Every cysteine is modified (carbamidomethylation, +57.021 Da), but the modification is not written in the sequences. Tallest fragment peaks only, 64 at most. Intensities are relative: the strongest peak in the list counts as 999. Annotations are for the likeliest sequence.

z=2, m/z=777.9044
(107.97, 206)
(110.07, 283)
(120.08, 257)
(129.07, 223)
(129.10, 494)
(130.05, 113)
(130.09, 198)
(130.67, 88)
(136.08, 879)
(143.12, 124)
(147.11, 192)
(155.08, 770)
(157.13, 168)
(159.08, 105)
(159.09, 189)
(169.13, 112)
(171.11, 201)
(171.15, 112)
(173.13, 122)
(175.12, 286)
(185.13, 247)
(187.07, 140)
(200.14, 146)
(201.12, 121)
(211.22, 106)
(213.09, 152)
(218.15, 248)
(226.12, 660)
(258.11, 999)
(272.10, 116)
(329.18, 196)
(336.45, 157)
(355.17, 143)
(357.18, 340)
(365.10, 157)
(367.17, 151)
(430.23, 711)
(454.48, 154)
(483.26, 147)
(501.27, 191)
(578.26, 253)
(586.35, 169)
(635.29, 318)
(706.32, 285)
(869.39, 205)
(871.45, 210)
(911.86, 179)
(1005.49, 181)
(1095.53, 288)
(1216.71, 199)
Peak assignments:
147.11 → y1 +K
218.15 → y2 +A
430.23 → y4 +PD
501.27 → y5 +A
871.45 → y9
129.07 → b2 +AG
258.11 → b3 +E
357.18 → b4 +V
129.10 → y1-H2O
130.09 → y1-NH3
201.12 → y2-NH3
483.26 → y5-H2O
329.18 → a4
Proposed sequence: AGEVVIDAAIDAPDAK (99%)
Modified residues: none
Calculated monoisotopic mass: 1553.7937 Da
Error: +0.4 ppm
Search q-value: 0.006
From protein: Copper chaperone PCu(A)C (LMG27198_18910, A0A9W6GU33)
Neutral mass: 1553.794 Da
Stretches of unproven order: A1-G2, V5-D7, A8-D11, P13-D14

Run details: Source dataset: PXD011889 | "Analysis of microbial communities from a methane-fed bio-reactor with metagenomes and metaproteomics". The sample: organism: bioreactor microbial community (Methylocystis, Pseudoxanthomonas, Meiothermus); treatment: methane with selenate as electron acceptor. Proteolysis: trypsin. Instrument: Q Exactive Plus (fragmentation by HCD).